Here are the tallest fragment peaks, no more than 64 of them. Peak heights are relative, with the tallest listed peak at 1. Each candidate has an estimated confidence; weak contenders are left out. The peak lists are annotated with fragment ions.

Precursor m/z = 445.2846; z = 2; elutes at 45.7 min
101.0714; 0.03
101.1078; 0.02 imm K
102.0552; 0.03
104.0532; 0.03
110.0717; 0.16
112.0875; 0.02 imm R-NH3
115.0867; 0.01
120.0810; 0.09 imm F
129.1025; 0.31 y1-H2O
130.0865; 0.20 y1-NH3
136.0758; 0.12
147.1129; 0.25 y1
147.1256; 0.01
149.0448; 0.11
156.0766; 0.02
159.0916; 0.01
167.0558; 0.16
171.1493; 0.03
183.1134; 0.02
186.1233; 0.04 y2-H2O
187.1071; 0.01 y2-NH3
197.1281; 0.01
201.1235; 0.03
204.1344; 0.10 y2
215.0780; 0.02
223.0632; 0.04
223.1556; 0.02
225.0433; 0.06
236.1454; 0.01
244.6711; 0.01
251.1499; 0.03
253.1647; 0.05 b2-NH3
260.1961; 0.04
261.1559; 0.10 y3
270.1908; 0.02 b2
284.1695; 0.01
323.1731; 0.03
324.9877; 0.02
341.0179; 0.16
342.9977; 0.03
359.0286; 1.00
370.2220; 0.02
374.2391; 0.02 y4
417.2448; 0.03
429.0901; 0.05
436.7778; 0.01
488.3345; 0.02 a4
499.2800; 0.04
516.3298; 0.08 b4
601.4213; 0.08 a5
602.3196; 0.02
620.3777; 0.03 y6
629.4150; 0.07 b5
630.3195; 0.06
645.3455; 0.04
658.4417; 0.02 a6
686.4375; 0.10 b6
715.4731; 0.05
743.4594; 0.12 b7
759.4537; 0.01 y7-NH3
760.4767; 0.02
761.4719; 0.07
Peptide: IRVFIGGK (99%)
Mods: none
Monoisotopic mass: 888.5545 Da
Mass error: +0.1 ppm
Matched intensity: 40%
Bonds covered: 5 of 7
Order not shown by the fragments: I1-R2, V3-F4

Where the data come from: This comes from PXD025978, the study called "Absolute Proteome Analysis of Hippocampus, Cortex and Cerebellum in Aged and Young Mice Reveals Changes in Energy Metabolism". This one is from Mus musculus. Recorded for this sample: strain: C57BL/10J; extract: SDS lysate, MED FASP LysC and trypsin digest. The peptides result from digestion with trypsin. Instrument and fragmentation method: Q Exactive HF, HCD.